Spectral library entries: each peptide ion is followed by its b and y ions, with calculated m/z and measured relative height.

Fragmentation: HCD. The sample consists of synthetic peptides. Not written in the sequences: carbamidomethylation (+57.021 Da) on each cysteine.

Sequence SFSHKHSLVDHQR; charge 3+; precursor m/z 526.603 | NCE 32
<peaks>
{175.119, 0.14} y1
{220.622, 0.16} y3(2+)
{235.108, 0.33} b2
{278.135, 0.05} y4(2+)
{303.178, 0.07} y2
{322.140, 0.04} b3
{327.670, 0.14} y5(2+)
{362.680, 0.03} b6(2+)
{384.212, 0.04} y6(2+)
{406.196, 0.11} b7(2+)
{427.728, 0.16} y7(2+)
{440.236, 0.76} y3
{459.199, 0.05} b4
{462.738, 0.24} b8(2+)
{496.257, 0.22} y8(2+)
{512.272, 0.19} b9(2+)
{555.263, 0.67} y4
{560.305, 0.32} y9(2+)
{569.786, 0.17} b10(2+)
{587.294, 0.12} b5
{628.834, 0.18} y10(2+)
{638.315, 0.04} b11(2+)
{654.332, 0.69} y5
{672.350, 1.00} y11(2+)
{702.344, 0.04} b12(2+)
{745.884, 0.06} y12(2+)
{767.416, 0.24} y6
{854.448, 0.33} y7
{924.469, 0.03} b8
{991.507, 0.32} y8
{1119.602, 0.06} y9
{1138.564, 0.03} b10
</peaks>

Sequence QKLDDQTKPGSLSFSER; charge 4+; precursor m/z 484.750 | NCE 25
<peaks>
{175.119, 0.07} y1
{196.100, 0.03} y3(2+)
{257.161, 0.01} b2
{269.635, 0.25} y4(2+)
{300.653, 0.01} b5(2+)
{304.162, 0.08} y2
{313.151, 0.20} y5(2+)
{364.682, 0.01} b6(2+)
{369.693, 0.02} y6(2+)
{370.245, 0.03} b3
{391.194, 1.00} y3
{400.207, 0.01} b11(3+)
{415.206, 0.01} b7(2+)
{437.902, 0.01} b12(3+)
{446.233, 0.01} y12(3+)
{466.912, 0.05} b13(3+)
{479.254, 0.01} b8(2+)
{484.576, 0.03} y13(3+)
{485.272, 0.07} b4
{490.246, 0.04} y9(2+)
{538.262, 0.89} y4
{554.293, 0.03} y10(2+)
{556.291, 0.01} b10(2+)
{599.807, 0.37} b11(2+)
{600.299, 0.27} b5
{603.311, 0.02} y16(3+)
{604.817, 0.06} y11(2+)
{625.294, 0.86} y5
{656.349, 0.31} b12(2+)
{668.846, 0.03} y12(2+)
{699.865, 0.20} b13(2+)
{726.360, 0.02} y13(2+)
{728.357, 0.02} b6
{738.378, 0.01} y6
{773.399, 0.01} b14(2+)
{783.873, 0.01} y14(2+)
{829.405, 0.05} b7
{840.415, 0.01} y15(2+)
{882.432, 0.01} y8
{957.500, 0.01} b8
{979.484, 0.04} y9
</peaks>

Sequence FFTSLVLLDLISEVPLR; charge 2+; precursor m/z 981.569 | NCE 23
<peaks>
{175.119, 0.05} y1
{288.203, 0.01} y2
{295.144, 0.05} b2
{385.256, 1.00} y3
{396.192, 0.06} b3
{484.324, 0.47} y4
{596.308, 0.15} b5
{613.367, 0.25} y5
{695.376, 0.22} b6
{700.399, 0.67} y6
{808.460, 0.21} b7
{813.483, 0.32} y7
{921.544, 0.19} b8
{926.567, 0.17} y8
{1036.571, 0.18} b9
{1041.594, 0.62} y9
{1149.655, 0.23} b10
{1154.678, 0.44} y10
{1262.740, 0.24} b11
{1267.762, 0.54} y11
{1349.771, 0.05} b12
{1366.830, 0.31} y12
{1478.814, 0.02} b13
{1577.883, 0.08} b14
</peaks>